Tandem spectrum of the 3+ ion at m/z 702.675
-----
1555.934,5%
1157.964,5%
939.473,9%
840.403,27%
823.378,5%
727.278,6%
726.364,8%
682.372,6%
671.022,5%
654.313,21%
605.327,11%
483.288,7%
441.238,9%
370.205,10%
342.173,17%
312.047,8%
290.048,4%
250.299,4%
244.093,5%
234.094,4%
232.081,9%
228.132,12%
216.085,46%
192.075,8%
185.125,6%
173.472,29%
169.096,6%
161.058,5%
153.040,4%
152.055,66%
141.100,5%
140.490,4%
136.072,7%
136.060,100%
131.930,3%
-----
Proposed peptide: INNVPAEGENEVNNELANR[Label:13C(6)15N(4)] (secure)
Explained intensity: 23%
Bond coverage: 9 of 18
Protein's organism: Homo sapiens
Residues whose order the peaks leave open: I1-N2, P5-E11, N14-E15, A17-N18
Interpreted peaks: 185.125 is y1, 370.205 is y3, 483.288 is y4, 726.364 is y6, 840.403 is y7, 939.473 is y8, 228.132 is b2, 342.173 is b3, 441.238 is b4, 823.378 is y7-NH3

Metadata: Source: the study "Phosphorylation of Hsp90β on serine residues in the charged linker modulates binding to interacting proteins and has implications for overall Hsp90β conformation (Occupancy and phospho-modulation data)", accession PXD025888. The specimen is from Homo sapiens. Instrument for these spectra: Orbitrap Fusion.